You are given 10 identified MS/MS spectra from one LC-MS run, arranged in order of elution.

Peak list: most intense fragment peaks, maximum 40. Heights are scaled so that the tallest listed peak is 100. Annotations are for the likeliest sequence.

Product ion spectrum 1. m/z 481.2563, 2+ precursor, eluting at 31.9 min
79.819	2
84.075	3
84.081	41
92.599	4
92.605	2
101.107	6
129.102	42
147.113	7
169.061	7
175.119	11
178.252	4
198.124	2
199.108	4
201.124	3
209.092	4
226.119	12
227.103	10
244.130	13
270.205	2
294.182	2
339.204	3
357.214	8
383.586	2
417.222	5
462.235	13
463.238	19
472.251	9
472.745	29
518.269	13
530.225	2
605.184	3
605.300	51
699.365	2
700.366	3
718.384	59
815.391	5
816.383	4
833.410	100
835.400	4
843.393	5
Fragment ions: 84.081 -> imm. K-NH3, 101.107 -> a1, 175.119 -> y1, 201.124 -> int(LS), 226.119 -> b2-H2O, 227.103 -> b2-NH3, 244.130 -> b2, 339.204 -> b3-H2O, 357.214 -> b3, 417.222 -> y3, 472.251 -> precursor-H2O^2+, 472.745 -> precursor-NH3^2+, 518.269 -> y4, 605.300 -> y5, 718.384 -> y6, 816.383 -> y7-NH3, 833.410 -> y7
Shortlist: {"KDLSTNQR": "99%"}
Formula: C38H68N14O15; Calculated monoisotopic mass: 960.4989 Da

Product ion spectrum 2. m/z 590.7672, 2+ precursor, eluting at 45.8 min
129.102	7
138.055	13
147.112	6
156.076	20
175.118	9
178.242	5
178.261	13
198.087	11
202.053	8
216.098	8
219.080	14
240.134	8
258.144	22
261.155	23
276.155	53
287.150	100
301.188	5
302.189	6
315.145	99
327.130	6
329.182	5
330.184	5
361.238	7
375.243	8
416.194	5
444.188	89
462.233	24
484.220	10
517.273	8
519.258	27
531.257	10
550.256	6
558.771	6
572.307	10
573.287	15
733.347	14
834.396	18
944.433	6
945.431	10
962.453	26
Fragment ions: 175.118 -> y1, 219.080 -> b2, 517.273 -> y4, 558.771 -> precursor-CH4SO^2+, 733.347 -> y6, 834.396 -> y7, 945.431 -> y8-NH3, 962.453 -> y8
Shortlist: {"AM[Oxidation]QTTDLNDR": "90%"}
Formula: C45H77N15O20S; Calculated monoisotopic mass: 1179.5190 Da

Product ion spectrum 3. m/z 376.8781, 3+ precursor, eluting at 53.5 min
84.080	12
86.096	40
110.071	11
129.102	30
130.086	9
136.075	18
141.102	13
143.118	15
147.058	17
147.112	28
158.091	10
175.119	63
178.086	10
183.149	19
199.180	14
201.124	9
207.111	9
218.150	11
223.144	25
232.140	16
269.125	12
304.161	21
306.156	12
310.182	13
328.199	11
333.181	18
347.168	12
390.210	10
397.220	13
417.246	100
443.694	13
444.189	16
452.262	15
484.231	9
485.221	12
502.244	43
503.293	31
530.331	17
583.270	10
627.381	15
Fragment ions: 84.080 -> imm. K-NH3, 86.096 -> imm. L/I, 158.091 -> y1-NH3, 175.119 -> y1, 304.161 -> y2, 328.199 -> b3, 417.246 -> y3, 484.231 -> b4-H2O, 485.221 -> b4-NH3, 502.244 -> b4, 530.331 -> y4, 627.381 -> y5
Shortlist: {"KAQC[+71.0371]PIIER": "90%"}

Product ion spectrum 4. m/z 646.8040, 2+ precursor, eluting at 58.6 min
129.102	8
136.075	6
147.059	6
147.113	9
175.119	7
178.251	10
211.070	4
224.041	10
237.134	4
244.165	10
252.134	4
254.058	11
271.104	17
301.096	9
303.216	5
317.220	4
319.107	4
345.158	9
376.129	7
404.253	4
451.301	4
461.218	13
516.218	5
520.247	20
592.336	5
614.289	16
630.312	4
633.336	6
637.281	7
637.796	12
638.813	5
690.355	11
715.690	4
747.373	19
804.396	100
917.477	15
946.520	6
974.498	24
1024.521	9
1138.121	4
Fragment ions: 175.119 -> y1, 301.096 -> b3-H2O, 319.107 -> b3, 345.158 -> int(C[+71.0371]GI), 376.129 -> b4, 520.247 -> y6, 633.336 -> y7, 637.796 -> precursor-H2O^2+, 690.355 -> y8, 747.373 -> y9, 804.396 -> y10, 917.477 -> y11, 974.498 -> y12
Shortlist: {"GSC[+71.0371]GIGGGIGGGSSR": "90%"}

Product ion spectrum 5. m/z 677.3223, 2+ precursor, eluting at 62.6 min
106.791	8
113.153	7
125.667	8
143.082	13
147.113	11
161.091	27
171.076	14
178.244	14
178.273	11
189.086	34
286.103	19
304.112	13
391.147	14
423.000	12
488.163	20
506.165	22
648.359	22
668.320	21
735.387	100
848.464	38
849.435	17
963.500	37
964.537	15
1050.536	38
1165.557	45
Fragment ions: 147.113 -> y1, 161.091 -> a2, 171.076 -> b2-H2O, 189.086 -> b2, 286.103 -> b3-H2O, 304.112 -> b3, 391.147 -> b4, 488.163 -> b5-H2O, 506.165 -> b5, 648.359 -> y6, 668.320 -> precursor-H2O^2+, 735.387 -> y7, 848.464 -> y8, 963.500 -> y9, 1050.536 -> y10, 1165.557 -> y11
Shortlist: {"STDSDISSTALEK": "99%"}
Formula: C54H92N14O26; Calculated monoisotopic mass: 1352.6307 Da

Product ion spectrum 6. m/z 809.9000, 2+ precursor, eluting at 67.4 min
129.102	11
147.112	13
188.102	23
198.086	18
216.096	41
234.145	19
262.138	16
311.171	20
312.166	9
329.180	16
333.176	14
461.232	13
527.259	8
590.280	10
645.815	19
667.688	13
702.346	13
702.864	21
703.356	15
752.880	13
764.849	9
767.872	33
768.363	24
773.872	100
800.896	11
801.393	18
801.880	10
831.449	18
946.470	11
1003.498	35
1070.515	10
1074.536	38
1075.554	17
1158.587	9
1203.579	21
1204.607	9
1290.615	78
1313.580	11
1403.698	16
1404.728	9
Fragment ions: 129.102 -> y1-H2O, 147.112 -> y1, 188.102 -> a2, 198.086 -> b2-H2O, 216.096 -> b2, 262.138 -> y2, 311.171 -> b3-H2O, 329.180 -> b3, 333.176 -> y3, 461.232 -> y4, 590.280 -> y5, 645.815 -> y12^2+, 702.346 -> y13^2+, 703.356 -> y6, 752.880 -> y14^2+, 800.896 -> precursor-H2O^2+, 801.393 -> precursor-NH3^2+, 831.449 -> y7, 946.470 -> y8, 1003.498 -> y9, 1074.536 -> y10, 1203.579 -> y11, 1290.615 -> y12, 1403.698 -> y13
Shortlist: {"NTISEAGDKLEQADK": "99%"}
Formula: C66H111N19O28; Calculated monoisotopic mass: 1617.7846 Da

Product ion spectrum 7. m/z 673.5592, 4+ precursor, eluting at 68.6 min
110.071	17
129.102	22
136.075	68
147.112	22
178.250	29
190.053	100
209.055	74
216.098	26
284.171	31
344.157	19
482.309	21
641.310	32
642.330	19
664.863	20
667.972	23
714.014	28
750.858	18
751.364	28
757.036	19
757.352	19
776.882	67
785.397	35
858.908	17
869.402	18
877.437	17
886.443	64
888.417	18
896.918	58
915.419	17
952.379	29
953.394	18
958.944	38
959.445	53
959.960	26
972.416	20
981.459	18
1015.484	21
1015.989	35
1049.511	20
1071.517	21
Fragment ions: 110.071 -> imm. H, 129.102 -> y1-H2O, 136.075 -> imm. Y, 147.112 -> y1, 190.053 -> b1, 216.098 -> int(GSA), 344.157 -> int(SQQ), 776.882 -> y15^2+, 915.419 -> y17^2+, 958.944 -> y18^2+, 959.445 -> y18^2+ isotope, 981.459 -> y10, 1015.484 -> y19^2+, 1015.989 -> y19^2+ isotope
Shortlist: {"[+42.0106]-M[+15.9949]ESQQLSNYPHISHGSAC[+71.0371]ASVTSK": "90%"}

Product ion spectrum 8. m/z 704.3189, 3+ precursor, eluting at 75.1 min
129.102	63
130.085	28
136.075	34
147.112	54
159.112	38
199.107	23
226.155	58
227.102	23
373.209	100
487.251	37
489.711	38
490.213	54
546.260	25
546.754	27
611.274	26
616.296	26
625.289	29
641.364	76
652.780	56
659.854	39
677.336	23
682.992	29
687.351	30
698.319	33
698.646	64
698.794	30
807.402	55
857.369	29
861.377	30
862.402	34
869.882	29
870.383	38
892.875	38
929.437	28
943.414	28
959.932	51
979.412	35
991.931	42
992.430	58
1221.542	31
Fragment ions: 129.102 -> y1-H2O, 130.085 -> y1-NH3, 147.112 -> y1, 199.107 -> int(PT), 226.155 -> b2, 227.102 -> int(PE), 373.209 -> y3, 487.251 -> y4, 616.296 -> y5, 625.289 -> b10^2+, 652.780 -> y10^2+, 682.992 -> precursor-CH4SO^3+, 698.319 -> precursor-H2O^3+, 698.646 -> precursor-NH3^3+, 698.794 -> b11^2+, 807.402 -> b7, 857.369 -> y13^2+, 862.402 -> y7, 869.882 -> b14^2+, 870.383 -> b14^2+ isotope, 892.875 -> y14^2+, 929.437 -> y8-CH4SO, 943.414 -> y15^2+, 959.932 -> y16-CH4SO^2+, 991.931 -> y16^2+, 992.430 -> y16^2+ isotope
Shortlist: {"KPTAFFDC[+71.0371]HMM[+15.9949]VENPEK": "90%"}

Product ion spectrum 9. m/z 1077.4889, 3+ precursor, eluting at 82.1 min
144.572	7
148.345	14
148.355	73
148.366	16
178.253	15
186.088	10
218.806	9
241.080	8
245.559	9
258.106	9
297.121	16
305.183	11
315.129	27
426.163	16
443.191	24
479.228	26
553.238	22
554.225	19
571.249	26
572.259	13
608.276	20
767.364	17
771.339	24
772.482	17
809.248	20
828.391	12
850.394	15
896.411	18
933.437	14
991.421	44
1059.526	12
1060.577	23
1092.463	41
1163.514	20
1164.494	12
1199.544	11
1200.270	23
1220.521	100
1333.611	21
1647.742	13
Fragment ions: 186.088 -> int(GQ), 241.080 -> b2-NH3, 258.106 -> b2, 297.121 -> b3-H2O, 305.183 -> y3, 315.129 -> b3, 426.163 -> b4-NH3, 443.191 -> b4, 479.228 -> y4, 553.238 -> b5-H2O, 554.225 -> b5-NH3, 571.249 -> b5, 608.276 -> y5, 767.364 -> b7, 771.339 -> y6, 850.394 -> b8-H2O, 991.421 -> y8, 1092.463 -> y9, 1163.514 -> y10, 1220.521 -> y11, 1333.611 -> y12, 1647.742 -> y15
Shortlist: {"QEGQQPVTSQEGQSVADQIGATGYYEC[+71.0371]SAK": "90%"}

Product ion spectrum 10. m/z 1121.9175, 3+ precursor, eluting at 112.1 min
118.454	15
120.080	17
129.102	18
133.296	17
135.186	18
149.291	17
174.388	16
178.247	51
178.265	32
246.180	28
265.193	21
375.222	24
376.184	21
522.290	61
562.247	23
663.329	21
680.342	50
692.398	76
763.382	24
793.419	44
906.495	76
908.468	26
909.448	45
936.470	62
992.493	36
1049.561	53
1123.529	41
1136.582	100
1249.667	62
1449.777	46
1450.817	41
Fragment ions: 120.080 -> imm. F, 129.102 -> y1-H2O, 246.180 -> y2, 375.222 -> y3, 376.184 -> int(IFD), 522.290 -> y4, 680.342 -> b6, 692.398 -> y6, 793.419 -> b7, 906.495 -> b8, 936.470 -> y8, 992.493 -> b19-H2O^2+, 1049.561 -> y9, 1136.582 -> y10, 1249.667 -> y11, 1449.777 -> y13
Shortlist: {"GKEEHVLIFDLGGGTFDVSLLSIEDGIFEVK": "90%"}
Formula: C154H239N35O49; Calculated monoisotopic mass: 3362.7286 Da

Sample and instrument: Experimental condition: organism: Saccharomyces cerevisiae. Protein digestion was performed with trypsin. Fragmentation was carried out by HCD.